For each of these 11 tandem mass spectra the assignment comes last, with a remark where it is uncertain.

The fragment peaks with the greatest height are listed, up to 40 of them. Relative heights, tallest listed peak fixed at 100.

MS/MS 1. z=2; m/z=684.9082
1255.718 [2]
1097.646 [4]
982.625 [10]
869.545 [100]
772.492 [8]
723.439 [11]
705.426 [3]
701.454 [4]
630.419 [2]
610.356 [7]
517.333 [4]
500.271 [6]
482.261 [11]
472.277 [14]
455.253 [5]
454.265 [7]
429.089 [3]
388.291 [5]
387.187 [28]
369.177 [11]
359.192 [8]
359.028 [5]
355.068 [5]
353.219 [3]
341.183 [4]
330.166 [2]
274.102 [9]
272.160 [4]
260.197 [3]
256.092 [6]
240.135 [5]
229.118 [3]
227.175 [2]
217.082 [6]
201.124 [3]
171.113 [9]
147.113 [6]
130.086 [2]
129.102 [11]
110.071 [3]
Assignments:
y1 +K	147.113
y2 +L	260.197
y3 +K	388.291
y4 +E	517.333
y5 +L	630.419
y6 +A	701.454
y7 +A	772.492
y8 +P	869.545
y9 +L	982.625
y10 +D	1097.646
y12 +GT	1255.718
b2 +LG	171.113
b3 +T	272.160
b4 +D	387.187
b5 +L	500.271
y1-H2O	129.102
y1-NH3	130.086
b4-H2O	369.177
b5-H2O	482.261
a4	359.192
a5	472.277
int DL-CO	201.124
int TD	217.082
int DL	229.118
int PAA	240.135
int GTD-H2O	256.092
int GTD	274.102
int TDL	330.166
int LPAA	353.219
int PAALEK	610.356
Peptide: LGTDLPAALEKLK
Posterior probability: 99%

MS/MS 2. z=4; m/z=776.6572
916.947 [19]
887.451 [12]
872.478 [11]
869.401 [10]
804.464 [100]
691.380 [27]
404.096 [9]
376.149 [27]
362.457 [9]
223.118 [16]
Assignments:
y6	691.380
y7 +I	804.464
int PYD	376.149
Peptide: AAPYDPHGVAVVHESMVALNQIIVNSMIK
Posterior probability: 60%
Other contenders: something unlisted [40%]

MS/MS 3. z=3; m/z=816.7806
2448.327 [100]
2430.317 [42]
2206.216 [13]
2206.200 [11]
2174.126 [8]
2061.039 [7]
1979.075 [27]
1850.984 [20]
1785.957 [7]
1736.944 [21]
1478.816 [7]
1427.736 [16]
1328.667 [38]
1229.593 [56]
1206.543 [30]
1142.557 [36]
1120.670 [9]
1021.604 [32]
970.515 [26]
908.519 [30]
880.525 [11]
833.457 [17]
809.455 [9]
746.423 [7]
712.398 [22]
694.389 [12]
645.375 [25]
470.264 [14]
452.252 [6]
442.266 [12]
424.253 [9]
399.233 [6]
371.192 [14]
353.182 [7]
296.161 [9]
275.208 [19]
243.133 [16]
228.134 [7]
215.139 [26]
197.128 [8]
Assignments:
y2 +KK	275.208
y5 +PC(cam)I	645.375
y6 +T	746.423
y7 +S	833.457
y8 +H	970.515
y10 +GD	1142.557
y11 +S	1229.593
y12 +V	1328.667
y13 +V	1427.736
y16 +PVI	1736.944
y17 +N	1850.984
y18 +K	1979.075
y21 +AGV	2206.200
b2 +EL	243.133
b4 +AG	371.192
b5 +V	470.264
b7 +KN	712.398
b8 +P	809.455
b9 +V	908.519
b10 +I	1021.604
b11 +V	1120.670
b15	1478.816
b20	2061.039
b21 +I	2174.126
b3-H2O	296.161
b4-H2O	353.182
b5-H2O	452.252
b7-H2O	694.389
b18-H2O	1785.957
a2	215.139
a5	442.266
a9	880.525
precursor	2448.327
int PV	197.128
int AGV	228.134
int GVKN	399.233
int NPVI	424.253
Peptide: ELAGVKNPVIVVSGDHSTPC(cam)IKK
Posterior probability: 99%

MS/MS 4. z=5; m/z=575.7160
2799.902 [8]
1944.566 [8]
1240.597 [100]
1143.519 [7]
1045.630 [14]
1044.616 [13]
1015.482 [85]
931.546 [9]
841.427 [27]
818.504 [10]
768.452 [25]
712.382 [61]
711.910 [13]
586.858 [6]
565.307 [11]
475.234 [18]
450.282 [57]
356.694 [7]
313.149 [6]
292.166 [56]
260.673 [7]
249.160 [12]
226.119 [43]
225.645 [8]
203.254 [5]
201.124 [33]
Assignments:
y3 +FRK	450.282
y3++	225.645
y4 +D	565.307
y5 +F	712.382
y5++	356.694
y6 +E	841.427
y8 +SS	1015.482
y10 +PQ	1240.597
int SL	201.124
int PQ	226.119
int YK	292.166
int PQS	313.149
Peptide: VSLYKPELLKVHNIPQSSEFDFRK
Posterior probability: 90%

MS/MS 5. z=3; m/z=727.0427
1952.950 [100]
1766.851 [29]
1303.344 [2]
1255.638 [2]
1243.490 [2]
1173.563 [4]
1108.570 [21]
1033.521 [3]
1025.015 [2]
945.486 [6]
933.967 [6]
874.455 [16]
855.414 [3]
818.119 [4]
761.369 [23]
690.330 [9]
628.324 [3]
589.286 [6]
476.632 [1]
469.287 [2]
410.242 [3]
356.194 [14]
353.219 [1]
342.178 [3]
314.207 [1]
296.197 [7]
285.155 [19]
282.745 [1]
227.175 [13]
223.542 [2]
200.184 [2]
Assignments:
y15++	855.414
y16 +G	1766.851
y18 +SV	1952.950
y19++ +I	1033.521
b2 +II	227.175
b3 +S	314.207
b18++	945.486
y19-NH3++	1025.015
b3-H2O	296.197
Peptide: IISVGEETGRGSFLC(cam)LAVDR
Posterior probability: 90%

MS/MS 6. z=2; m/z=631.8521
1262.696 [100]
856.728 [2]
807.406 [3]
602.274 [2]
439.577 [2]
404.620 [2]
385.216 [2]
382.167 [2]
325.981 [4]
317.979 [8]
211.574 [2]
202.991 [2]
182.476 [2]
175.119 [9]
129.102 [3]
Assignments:
y1 +R	175.119
b3 +LRD	385.216
b7	807.406
precursor	1262.696
Peptide: LRDEHGVPLAR
Posterior probability: 90%

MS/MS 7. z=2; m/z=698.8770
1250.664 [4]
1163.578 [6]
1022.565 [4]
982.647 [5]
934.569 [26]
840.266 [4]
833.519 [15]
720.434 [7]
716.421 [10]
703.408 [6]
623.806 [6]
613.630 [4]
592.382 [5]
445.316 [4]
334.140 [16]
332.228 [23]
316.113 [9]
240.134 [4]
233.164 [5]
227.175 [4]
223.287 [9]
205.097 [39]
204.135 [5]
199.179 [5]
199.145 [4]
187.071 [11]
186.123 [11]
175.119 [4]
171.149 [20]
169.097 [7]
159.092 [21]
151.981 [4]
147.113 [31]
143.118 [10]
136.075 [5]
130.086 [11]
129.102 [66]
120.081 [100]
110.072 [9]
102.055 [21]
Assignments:
y1 +K	147.113
y3 +GK	332.228
y4 +I	445.316
y5 +F	592.382
y6 +Q	720.434
y7 +L	833.519
y8 +T	934.569
b2 +FG	205.097
b3 +E	334.140
b11	1250.664
y1-H2O	129.102
y1-NH3	130.086
y6-NH3	703.408
int GK	186.123
int GE	187.071
int GEE	316.113
immonium E	102.055
immonium F	120.081
Peptide: FGEETLQFIGKK
Posterior probability: 98%

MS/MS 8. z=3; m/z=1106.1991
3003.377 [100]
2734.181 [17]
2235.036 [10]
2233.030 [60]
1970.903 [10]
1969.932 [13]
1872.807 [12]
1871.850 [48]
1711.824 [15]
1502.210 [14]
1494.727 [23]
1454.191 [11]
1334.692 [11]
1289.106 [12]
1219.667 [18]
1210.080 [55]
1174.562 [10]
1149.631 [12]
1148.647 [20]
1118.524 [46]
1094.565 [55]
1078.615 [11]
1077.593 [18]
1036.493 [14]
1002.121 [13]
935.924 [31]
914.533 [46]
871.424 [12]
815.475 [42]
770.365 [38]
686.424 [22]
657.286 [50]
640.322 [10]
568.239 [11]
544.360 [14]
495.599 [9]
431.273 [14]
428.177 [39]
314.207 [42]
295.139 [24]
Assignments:
y3 +RQK	431.273
y4 +I	544.360
y6 +AA	686.424
y7 +E	815.475
y8 +V	914.533
y9 +Y	1077.593
y10 +A	1148.647
y11 +A	1219.667
y12 +D	1334.692
y13 +C(cam)	1494.727
y16++ +C(cam)TD	935.924
y17 +V	1969.932
y27	3003.377
y27++	1502.210
b3 +VIT	314.207
int PSQD	428.177
Peptide: VITPSQDSAAIYTVC(cam)TDC(cam)DAAYVEAAIRQK
Posterior probability: 90%

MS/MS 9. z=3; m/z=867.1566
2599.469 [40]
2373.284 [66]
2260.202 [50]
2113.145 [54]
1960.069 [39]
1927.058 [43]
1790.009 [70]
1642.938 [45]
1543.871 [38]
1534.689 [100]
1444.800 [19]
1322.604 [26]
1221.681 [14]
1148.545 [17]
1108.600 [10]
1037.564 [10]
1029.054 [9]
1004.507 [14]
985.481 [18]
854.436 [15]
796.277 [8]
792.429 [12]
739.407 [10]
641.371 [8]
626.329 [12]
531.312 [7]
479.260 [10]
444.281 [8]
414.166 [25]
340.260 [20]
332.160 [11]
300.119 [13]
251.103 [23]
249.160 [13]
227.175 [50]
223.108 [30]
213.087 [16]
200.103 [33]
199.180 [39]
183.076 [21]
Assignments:
y12++	641.371
y13 +Y	1444.800
y14 +V	1543.871
y15 +V	1642.938
y16 +F	1790.009
y17 +H	1927.058
y19 +GE	2113.145
y20 +F	2260.202
y21 +L	2373.284
b2 +II	227.175
b3 +L	340.260
b8++	479.260
a2	199.180
Peptide: IILFGEHFVVYGNPAILASINRR
Posterior probability: 90%

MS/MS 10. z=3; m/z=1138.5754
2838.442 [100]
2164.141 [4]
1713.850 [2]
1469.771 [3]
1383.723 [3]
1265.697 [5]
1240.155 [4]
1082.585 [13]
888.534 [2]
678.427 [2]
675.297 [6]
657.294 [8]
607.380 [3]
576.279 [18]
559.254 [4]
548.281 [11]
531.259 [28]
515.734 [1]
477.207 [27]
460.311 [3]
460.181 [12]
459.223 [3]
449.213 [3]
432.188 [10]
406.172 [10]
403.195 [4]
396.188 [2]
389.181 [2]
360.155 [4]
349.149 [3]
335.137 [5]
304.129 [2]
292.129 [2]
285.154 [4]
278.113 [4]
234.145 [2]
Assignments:
y2 +SK	234.145
y4 +LL	460.311
y5 +F	607.380
y6 +A	678.427
y11	1265.697
y15	1713.850
y19	2164.141
y19++	1082.585
y22++ +VSE	1240.155
y25 +PFD	2838.442
b3 +AGY	292.129
b4 +N	406.172
b5 +A	477.207
b6 +V	576.279
b5-NH3	460.181
b6-NH3	559.254
a5	449.213
a6	548.281
int YN	278.113
int NAV	285.154
int GYN	335.137
int YNA	349.149
int PFD	360.155
int VPFD	459.223
int PFDVSE	675.297
Peptide: AGYNAVPFDVSEPPKKEFGDLTC(cam)NVAFLLSK
Posterior probability: 90%

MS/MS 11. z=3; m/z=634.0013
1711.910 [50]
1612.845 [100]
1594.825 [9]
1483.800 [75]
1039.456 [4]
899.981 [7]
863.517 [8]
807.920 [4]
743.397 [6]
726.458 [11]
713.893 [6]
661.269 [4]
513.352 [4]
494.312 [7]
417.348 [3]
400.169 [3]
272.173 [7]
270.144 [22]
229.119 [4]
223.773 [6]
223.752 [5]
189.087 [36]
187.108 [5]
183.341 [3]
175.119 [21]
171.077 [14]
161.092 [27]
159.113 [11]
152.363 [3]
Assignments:
y1 +R	175.119
y12++	713.893
y13 +G	1483.800
y14 +E	1612.845
y15 +V	1711.910
y16++ +S	899.981
b2 +TS	189.087
y14-H2O	1594.825
b2-H2O	171.077
b3-H2O	270.144
a2	161.092
int SV-CO	159.113
int SV	187.108
int VE	229.119
Peptide: TSVEGNSPRSEIVQQIR
Posterior probability: 90%

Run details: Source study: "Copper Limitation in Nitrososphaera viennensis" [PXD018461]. Organism(s): Nitrososphaera viennensis EN76. Protease for the digest: trypsin. Acquisition was done on Q Exactive Plus. These are deconvoluted peaks, so an ion of higher charge, the precursor included, can appear at its 1+ m/z.